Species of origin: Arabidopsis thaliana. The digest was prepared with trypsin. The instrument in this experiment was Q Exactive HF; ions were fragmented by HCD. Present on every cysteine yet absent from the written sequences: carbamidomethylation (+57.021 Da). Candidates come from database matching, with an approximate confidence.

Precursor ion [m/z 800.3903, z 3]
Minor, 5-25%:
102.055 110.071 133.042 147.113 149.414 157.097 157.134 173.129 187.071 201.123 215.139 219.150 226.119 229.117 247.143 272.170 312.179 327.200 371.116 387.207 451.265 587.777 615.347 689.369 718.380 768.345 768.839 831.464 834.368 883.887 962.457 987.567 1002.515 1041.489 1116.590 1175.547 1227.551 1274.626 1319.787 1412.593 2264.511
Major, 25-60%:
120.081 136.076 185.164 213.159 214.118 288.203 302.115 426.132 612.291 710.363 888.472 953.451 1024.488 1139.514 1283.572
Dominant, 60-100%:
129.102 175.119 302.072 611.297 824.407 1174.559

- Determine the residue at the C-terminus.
  Arginine, symbol R.

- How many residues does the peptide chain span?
  Residue count: 21.

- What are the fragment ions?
  y1 +R 175.119 | y2 +L 288.203 | y3 +Y 451.265 | y4 +C 611.297 | y5 +V 710.363 | y6 +N 824.407 | y7 +E 953.451 | y8 +A 1024.488 | y9 +D 1139.514 | y11 +GS 1283.572 | y12 +E 1412.593 | b7 831.464 | b8 +G 888.472 | b10 +VE 1116.590 | a2 157.134 | int GV-CO 129.102 | int GV 157.097 | int EG 187.071 | int VE-CO 201.123 | int NV 214.118 | int VE 229.117 | imm. E 102.055 | imm. F 120.081 | imm. C(cam) 133.042 | imm. Y 136.076

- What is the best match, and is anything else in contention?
  1. ALKLEEFGVEGSDAENVCYLR (very strong)

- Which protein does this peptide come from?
  Monodehydroascorbate reductase 4, peroxisomal (MDAR4, Q9LK94), residues 125 to 145 (shared; other genes: 1).

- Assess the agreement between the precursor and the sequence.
  The calculated value is m/z 800.3898, and the resulting error is +0.7 ppm.

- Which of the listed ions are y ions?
  y1, y2, y3, y4, y5, y6, y7, y8, y9, y11 and y12.

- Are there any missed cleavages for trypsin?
  Uncut after K3; total 1.